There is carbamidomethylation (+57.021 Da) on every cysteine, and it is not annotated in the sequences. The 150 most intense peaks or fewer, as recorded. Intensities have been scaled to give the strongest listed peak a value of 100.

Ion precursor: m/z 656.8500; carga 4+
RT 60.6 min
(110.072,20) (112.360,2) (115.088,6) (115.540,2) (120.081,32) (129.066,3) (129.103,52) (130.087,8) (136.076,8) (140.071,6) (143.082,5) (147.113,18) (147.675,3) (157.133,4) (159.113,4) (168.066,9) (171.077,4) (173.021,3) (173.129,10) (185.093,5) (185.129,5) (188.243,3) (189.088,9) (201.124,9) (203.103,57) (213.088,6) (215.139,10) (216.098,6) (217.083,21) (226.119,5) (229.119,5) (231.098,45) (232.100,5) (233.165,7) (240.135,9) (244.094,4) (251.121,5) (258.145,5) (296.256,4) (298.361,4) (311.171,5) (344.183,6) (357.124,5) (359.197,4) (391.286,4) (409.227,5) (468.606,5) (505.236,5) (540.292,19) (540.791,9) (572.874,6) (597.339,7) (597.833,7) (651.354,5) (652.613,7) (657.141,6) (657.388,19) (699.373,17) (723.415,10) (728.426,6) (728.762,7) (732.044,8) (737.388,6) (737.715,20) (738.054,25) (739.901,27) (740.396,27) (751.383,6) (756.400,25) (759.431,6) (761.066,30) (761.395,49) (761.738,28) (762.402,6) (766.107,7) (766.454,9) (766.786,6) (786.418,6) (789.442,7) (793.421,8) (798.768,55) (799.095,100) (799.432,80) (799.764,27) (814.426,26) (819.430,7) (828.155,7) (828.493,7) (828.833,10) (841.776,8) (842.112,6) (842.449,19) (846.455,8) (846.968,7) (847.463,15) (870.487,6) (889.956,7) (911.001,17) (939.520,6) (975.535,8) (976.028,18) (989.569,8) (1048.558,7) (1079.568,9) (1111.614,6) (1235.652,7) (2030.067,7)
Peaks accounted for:
147.113 → y1
651.354 → y5
814.426 → y6
1079.568 → y8
540.292 → y8++
739.901 → y12++
789.442 → y13++
846.455 → y14++
1048.558 → y17++
699.373 → y17+++
737.388 → y18+++
761.066 → y19+++
798.768 → y20+++
841.776 → y21+++
231.098 → b2
344.183 → b3
129.103 → y1-H2O
130.087 → y1-NH3
213.088 → b2-H2O
203.103 → a2
110.072 → Imm-H
120.081 → Imm-F
136.076 → Imm-Y
232.100 → b2 iso1
540.791 → y8++ iso1
740.396 → y12++ iso1
761.395 → y19+++ iso1
799.095 → y20+++ iso1
799.432 → y20+++ iso2
799.764 → y20+++ iso3
842.112 → y21+++ iso1
842.449 → y21+++ iso2
Putative peptide: TELANFEKNVSQAIHKYNAYRK (confidence 99%)
Mods: none
Precursor mass error: +7.7 ppm
Protein: DNA polymerase beta (POLB, P06746)
Protein positions: 20-41
Neutral mass: 2623.371 Da
Residues whose order the peaks leave open: F6-K8, S11-I14, H15-K16, N18-R21

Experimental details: Sample origin: Homo sapiens. Dissociation method: HCD.